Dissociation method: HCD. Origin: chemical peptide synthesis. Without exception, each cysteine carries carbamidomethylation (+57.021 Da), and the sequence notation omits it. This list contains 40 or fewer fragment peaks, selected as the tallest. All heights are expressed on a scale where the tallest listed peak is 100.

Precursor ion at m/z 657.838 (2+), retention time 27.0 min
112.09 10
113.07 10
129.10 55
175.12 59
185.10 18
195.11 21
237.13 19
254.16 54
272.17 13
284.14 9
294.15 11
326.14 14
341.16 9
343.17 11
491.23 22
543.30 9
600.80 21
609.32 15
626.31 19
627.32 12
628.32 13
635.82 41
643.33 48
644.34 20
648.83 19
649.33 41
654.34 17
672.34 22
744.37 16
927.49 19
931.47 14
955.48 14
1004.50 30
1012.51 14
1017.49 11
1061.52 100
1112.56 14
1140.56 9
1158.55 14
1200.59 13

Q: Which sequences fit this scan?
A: PRGPYTPWGQR [very strong, 99%]

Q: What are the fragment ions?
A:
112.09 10 imm(R-NH3)
113.07 10 unknown
129.10 55 unknown
175.12 59 y1
185.10 18 unknown
195.11 21 unknown
237.13 19 b2-NH3
254.16 54 b2
272.17 13 unknown
284.14 9 int PW
294.15 11 b3-NH3
326.14 14 unknown
341.16 9 int PWG
343.17 11 y3-NH3
491.23 22 unknown
543.30 9 unknown
600.80 21 y10-NH3++
609.32 15 y10++
626.31 19 y5-NH3
627.32 12 unknown
628.32 13 unknown
635.82 41 unknown
643.33 48 y5
644.34 20 unknown
648.83 19 p-H2O++
649.33 41 p-NH3++
654.34 17 b6-H2O
672.34 22 b6
744.37 16 y6
927.49 19 a8
931.47 14 unknown
955.48 14 b8
1004.50 30 y8
1012.51 14 unknown
1017.49 11 unknown
1061.52 100 y9
1112.56 14 a10
1140.56 9 b10
1158.55 14 unknown
1200.59 13 y10-NH3

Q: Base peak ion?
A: You are looking at y9 at m/z 1061.52, which corresponds to the last 9 residues (GPYTPWGQR), charge 1+.

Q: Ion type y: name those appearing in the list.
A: y1, y5, y6, y8, y9 and y10.

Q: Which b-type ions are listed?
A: b2, b6, b8 and b10.